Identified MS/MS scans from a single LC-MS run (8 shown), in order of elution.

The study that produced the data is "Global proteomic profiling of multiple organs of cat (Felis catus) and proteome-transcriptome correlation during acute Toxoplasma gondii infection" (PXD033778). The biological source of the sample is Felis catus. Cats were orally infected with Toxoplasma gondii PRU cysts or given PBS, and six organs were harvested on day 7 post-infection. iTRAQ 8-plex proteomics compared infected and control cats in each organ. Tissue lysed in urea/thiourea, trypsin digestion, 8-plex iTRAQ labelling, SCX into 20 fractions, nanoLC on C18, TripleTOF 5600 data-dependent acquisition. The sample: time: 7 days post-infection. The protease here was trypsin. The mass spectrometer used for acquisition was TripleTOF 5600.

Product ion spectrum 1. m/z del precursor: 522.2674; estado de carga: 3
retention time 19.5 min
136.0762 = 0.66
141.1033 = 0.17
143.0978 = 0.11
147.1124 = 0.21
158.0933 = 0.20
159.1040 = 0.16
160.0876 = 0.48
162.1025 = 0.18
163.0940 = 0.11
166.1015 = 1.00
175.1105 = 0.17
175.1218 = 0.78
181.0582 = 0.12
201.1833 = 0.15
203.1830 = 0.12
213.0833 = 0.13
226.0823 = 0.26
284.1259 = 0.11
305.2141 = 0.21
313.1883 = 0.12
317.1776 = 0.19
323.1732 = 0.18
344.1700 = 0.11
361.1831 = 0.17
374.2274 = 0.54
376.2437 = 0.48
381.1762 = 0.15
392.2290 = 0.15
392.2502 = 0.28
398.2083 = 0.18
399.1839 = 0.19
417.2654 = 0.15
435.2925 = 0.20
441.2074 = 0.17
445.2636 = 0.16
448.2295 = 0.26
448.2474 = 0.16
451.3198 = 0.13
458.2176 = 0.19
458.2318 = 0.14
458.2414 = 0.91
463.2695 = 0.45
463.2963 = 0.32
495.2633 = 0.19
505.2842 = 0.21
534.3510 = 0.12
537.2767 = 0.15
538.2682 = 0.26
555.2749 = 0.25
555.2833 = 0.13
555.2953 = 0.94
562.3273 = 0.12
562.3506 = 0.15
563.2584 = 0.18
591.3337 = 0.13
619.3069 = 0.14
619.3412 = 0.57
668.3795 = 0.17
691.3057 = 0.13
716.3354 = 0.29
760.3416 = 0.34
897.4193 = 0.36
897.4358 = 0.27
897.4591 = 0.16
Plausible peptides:
1) [iTRAQ8plex]-AENYDIPPADR (0.99)
Formula: C61[13C]7H105N18[15N]O23
Error: -2.1 ppm
Cleavages seen: 8 of 10
Measured neutral mass: 1563.780 Da
Order taken from the database: Y4-D5, A9-D10
Annotated peaks: 136.0762 (Y immonium) | 158.0933 (y1-NH3) | 175.1218 (y1) | 361.1831 (y3) | 376.2437 (b1) | 381.1762 (PPAD internal) | 441.2074 (y4-NH3) | 458.2318 (y4) | 505.2842 (b2) | 537.2767 (y5-H2O) | 538.2682 (y5-NH3) | 555.2833 (y5) | 591.3337 (a3) | 619.3412 (b3) | 668.3795 (y6) | 897.4193 (b5)

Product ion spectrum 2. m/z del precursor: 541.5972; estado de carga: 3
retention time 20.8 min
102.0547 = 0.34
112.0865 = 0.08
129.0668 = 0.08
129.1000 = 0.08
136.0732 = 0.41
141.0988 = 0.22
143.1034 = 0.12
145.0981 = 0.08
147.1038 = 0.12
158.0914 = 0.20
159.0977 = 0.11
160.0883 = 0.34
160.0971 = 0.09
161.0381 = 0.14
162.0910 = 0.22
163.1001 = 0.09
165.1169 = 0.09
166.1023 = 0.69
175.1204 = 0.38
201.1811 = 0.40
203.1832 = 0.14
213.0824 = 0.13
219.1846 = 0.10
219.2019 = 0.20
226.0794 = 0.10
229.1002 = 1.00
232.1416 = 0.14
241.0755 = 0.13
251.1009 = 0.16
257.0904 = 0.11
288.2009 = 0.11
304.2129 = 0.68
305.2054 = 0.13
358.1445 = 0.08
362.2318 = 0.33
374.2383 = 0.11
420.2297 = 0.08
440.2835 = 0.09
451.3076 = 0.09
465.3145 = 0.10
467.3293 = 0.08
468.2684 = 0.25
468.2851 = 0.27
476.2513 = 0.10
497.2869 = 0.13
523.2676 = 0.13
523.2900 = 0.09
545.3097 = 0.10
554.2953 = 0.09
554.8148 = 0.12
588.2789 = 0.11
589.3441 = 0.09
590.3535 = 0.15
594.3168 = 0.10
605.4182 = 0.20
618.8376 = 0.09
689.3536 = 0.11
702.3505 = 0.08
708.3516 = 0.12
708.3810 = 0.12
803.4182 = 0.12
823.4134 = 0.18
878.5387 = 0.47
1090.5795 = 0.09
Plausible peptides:
1) [iTRAQ8plex]-YM[Oxidation]GQDYEQLR (0.90)
Formula: C63[13C]7H107N18[15N]O23S
Error: -0.9 ppm
Cleavages seen: 6 of 9
Measured neutral mass: 1621.770 Da
Order taken from the database: M2-Q4, E7-Q8
Annotated peaks: 102.0547 (E immonium) | 112.0865 (R-NH3 immonium) | 136.0732 (Y immonium) | 158.0914 (y1-NH3) | 175.1204 (y1) | 288.2009 (y2) | 440.2835 (a1) | 468.2684 (b1) | 545.3097 (y4) | 708.3810 (y5) | 823.4134 (y6)

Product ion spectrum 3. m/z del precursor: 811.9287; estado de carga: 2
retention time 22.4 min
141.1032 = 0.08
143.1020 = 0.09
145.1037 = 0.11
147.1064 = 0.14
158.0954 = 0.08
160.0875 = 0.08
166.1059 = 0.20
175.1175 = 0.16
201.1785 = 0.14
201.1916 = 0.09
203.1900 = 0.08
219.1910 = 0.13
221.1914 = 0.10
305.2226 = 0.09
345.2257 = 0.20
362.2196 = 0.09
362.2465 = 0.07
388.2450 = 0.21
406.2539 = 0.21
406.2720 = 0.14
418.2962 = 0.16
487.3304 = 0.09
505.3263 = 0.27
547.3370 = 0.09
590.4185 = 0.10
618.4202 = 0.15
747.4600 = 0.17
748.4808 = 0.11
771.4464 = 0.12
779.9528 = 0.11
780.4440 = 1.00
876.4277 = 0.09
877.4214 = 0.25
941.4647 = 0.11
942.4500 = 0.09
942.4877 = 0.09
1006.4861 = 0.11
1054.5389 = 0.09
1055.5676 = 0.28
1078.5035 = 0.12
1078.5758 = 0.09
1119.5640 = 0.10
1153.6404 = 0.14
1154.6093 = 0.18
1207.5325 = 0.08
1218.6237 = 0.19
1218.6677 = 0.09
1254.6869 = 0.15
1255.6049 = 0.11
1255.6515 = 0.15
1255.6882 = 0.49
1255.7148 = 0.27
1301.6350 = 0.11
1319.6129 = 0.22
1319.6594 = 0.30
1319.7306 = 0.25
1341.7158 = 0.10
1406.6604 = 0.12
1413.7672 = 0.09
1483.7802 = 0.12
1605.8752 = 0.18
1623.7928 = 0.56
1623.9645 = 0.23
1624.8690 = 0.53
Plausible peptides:
1) [iTRAQ8plex]-TVIEPM[Oxidation]ASEGLR (0.90)
Formula: C62[13C]7H119N18[15N]O23S
Error: -13.8 ppm
Cleavages seen: 6 of 11
Measured neutral mass: 1621.843 Da
Order taken from the database: P5-E9, G10-L11
Annotated peaks: 158.0954 (y1-NH3) | 175.1175 (y1) | 345.2257 (y3) | 406.2539 (b1) | 505.3263 (b2) | 590.4185 (a3) | 618.4202 (b3) | 747.4600 (b4) | 876.4277 (y8)

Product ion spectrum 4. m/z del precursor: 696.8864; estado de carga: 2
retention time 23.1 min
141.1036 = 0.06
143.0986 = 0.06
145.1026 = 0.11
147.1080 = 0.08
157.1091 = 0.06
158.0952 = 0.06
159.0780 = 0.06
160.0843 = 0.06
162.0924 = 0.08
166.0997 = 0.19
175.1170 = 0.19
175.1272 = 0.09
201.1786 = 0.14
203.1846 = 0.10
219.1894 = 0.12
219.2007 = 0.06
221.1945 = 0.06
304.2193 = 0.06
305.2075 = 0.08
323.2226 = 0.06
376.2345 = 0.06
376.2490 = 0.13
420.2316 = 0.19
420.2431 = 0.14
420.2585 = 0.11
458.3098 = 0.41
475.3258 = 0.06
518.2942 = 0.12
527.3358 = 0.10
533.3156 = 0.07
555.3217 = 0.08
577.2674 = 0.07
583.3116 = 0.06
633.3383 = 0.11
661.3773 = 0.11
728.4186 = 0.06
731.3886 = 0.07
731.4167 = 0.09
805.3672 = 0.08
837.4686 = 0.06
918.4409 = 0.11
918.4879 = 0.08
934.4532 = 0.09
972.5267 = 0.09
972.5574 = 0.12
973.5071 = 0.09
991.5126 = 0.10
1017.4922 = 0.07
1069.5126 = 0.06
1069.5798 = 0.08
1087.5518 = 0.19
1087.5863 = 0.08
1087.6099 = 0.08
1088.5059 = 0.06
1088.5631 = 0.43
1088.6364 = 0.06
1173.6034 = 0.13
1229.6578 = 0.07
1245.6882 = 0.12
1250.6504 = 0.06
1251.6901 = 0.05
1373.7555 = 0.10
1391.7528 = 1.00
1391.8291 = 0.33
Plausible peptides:
1) [iTRAQ8plex]-AVLGDDEITR (0.90)
Formula: C52[13C]7H101N16[15N]O21
Error: +1.4 ppm
Cleavages seen: 5 of 9
Measured neutral mass: 1391.758 Da
Order taken from the database: G4-D6, E7-T9
Annotated peaks: 157.1091 (y1-H2O) | 158.0952 (y1-NH3) | 175.1170 (y1) | 376.2490 (b1) | 475.3258 (b2) | 518.2942 (y4) | 805.3672 (y7) | 918.4409 (y8)

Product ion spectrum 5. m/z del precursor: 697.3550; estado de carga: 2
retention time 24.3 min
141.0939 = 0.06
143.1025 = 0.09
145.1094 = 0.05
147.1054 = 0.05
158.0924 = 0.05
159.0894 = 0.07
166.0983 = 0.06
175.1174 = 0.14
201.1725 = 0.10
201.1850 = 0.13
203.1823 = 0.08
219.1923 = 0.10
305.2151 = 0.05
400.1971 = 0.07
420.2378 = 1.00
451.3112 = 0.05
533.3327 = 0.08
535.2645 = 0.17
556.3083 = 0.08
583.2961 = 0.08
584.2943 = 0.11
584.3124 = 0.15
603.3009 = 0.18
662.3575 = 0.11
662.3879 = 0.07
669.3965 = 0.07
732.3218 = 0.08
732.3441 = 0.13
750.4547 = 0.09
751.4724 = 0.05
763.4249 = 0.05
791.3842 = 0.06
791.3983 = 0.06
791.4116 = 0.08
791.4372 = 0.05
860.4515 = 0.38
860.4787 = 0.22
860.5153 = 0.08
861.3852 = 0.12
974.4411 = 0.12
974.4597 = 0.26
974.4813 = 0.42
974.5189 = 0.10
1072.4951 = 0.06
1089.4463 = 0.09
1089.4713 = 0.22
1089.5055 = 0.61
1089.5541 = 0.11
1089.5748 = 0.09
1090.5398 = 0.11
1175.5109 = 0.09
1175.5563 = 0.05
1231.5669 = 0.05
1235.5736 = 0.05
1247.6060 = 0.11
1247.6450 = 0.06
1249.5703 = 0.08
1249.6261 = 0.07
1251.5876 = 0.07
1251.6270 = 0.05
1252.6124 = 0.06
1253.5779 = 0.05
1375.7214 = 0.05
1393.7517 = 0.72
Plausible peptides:
1) [iTRAQ8plex]-DLEEWNQR (0.99)
Formula: C53[13C]7H92N17[15N]O20
Error: +1.0 ppm
Cleavages seen: 5 of 7
Measured neutral mass: 1392.695 Da
Order taken from the database: W5-Q7
Annotated peaks: 158.0924 (y1-NH3) | 159.0894 (W immonium) | 175.1174 (y1) | 305.2151 (intact tag) | 400.1971 (y3-NH3) | 420.2378 (b1) | 533.3327 (b2) | 603.3009 (y4) | 662.3575 (b3) | 732.3441 (y5) | 791.4116 (b4) | 861.3852 (y6) | 974.4597 (y7)

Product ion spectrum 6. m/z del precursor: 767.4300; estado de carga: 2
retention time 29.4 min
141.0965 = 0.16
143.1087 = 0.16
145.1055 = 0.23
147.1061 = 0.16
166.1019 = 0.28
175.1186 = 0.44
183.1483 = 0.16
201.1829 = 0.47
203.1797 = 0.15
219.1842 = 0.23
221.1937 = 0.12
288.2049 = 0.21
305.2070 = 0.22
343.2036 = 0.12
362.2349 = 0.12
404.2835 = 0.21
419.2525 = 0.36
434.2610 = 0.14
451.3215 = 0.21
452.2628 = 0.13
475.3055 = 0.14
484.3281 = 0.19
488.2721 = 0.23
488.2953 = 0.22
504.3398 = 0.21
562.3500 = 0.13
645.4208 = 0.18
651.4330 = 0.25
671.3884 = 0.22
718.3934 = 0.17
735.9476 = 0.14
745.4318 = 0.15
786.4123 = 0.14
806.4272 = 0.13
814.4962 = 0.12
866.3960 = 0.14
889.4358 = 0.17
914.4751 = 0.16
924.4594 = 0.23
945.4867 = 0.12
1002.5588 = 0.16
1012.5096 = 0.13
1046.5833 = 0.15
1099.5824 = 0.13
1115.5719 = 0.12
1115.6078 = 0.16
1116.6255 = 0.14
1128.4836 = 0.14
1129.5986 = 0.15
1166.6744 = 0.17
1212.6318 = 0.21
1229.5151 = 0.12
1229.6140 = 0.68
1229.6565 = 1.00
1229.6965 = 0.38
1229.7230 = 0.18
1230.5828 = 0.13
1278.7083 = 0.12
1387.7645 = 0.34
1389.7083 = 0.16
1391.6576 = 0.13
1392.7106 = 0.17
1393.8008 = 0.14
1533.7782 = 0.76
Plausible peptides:
1) [iTRAQ8plex]-NLLASGADAIER (0.90)
Formula: C58[13C]7H112N19[15N]O22
Error: -0.7 ppm
Cleavages seen: 4 of 11
Measured neutral mass: 1532.845 Da
Order taken from the database: A4-D8, A9-E11
Annotated peaks: 175.1186 (y1) | 419.2525 (b1) | 504.3398 (a2) | 645.4208 (b3) | 889.4358 (y9) | 1046.5833 (b8) | 1115.6078 (y11)

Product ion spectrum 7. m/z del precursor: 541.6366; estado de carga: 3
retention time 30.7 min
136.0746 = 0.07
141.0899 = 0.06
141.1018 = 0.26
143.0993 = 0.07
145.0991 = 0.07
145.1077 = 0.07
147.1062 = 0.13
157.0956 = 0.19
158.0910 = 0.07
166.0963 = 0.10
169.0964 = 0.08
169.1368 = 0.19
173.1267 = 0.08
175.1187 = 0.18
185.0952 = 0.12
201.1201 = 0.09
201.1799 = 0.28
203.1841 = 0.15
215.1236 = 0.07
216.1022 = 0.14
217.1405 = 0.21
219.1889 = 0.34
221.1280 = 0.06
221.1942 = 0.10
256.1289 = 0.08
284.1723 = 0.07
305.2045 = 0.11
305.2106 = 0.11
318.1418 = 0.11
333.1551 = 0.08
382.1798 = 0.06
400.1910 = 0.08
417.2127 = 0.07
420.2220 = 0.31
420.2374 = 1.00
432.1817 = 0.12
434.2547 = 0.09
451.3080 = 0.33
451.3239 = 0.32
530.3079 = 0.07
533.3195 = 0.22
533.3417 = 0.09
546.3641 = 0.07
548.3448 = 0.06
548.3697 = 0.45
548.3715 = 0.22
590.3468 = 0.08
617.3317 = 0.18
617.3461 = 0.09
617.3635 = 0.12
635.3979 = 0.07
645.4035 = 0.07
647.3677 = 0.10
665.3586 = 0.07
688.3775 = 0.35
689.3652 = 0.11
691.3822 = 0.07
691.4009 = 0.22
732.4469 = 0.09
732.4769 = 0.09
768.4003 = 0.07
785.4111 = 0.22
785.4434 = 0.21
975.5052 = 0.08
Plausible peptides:
1) [iTRAQ8plex]-DLTGFPASLNQR (0.90)
Formula: C64[13C]7H115N20[15N]O22
Error: +9.2 ppm
Cleavages seen: 9 of 11
Measured neutral mass: 1621.888 Da
Order taken from the database: T3-G4, N10-Q11
Annotated peaks: 158.0910 (y1-NH3) | 175.1187 (y1) | 256.1289 (PAS internal) | 305.2106 (intact tag) | 400.1910 (y3-NH3) | 417.2127 (y3) | 420.2374 (b1) | 530.3079 (y4) | 533.3195 (b2) | 617.3317 (y5) | 688.3775 (y6) | 691.4009 (b4) | 768.4003 (y7-NH3) | 785.4111 (y7)

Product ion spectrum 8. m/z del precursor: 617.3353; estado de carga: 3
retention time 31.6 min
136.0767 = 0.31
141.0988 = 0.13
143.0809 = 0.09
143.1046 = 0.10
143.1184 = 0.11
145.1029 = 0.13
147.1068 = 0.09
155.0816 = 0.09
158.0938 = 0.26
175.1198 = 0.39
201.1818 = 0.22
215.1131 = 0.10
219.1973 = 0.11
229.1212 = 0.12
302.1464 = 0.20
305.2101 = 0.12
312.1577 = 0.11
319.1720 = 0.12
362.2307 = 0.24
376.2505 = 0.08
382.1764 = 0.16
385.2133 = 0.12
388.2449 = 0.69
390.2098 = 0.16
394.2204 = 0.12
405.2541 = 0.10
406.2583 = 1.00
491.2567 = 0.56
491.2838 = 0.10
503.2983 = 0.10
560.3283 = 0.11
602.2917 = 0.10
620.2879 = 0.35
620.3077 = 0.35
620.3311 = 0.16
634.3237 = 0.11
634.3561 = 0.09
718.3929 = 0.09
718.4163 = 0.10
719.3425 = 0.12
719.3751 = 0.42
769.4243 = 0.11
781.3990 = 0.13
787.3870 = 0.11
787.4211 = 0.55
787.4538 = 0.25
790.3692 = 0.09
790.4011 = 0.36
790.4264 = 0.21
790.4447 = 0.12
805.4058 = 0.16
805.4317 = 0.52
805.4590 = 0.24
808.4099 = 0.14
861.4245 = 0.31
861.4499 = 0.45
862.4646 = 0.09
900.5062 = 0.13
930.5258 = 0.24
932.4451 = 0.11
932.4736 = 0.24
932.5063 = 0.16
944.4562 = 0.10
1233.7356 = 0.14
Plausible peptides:
1) [iTRAQ8plex]-TPGTGSLAAAVETASGR (0.99)
Formula: C70[13C]7H132N23[15N]O28
Error: -0.4 ppm
Cleavages seen: 13 of 16
Measured neutral mass: 1848.984 Da
Order taken from the database: P2-G3, T4-G5, S15-G16
Annotated peaks: 143.0809 (AA internal) | 155.0816 (PG internal) | 158.0938 (y1-NH3) | 175.1198 (y1) | 215.1131 (y2-NH3) | 302.1464 (y3-NH3) | 305.2101 (intact tag) | 319.1720 (y3) | 390.2098 (y4) | 406.2583 (b1) | 491.2567 (y5) | 560.3283 (b3) | 602.2917 (y6-H2O) | 620.3077 (y6) | 718.3929 (b5) | 719.3751 (y7) | 787.4211 (b6-H2O) | 790.4011 (y8) | 805.4317 (b6) | 861.4499 (y9) | 900.5062 (b7-H2O) | 932.4736 (y10)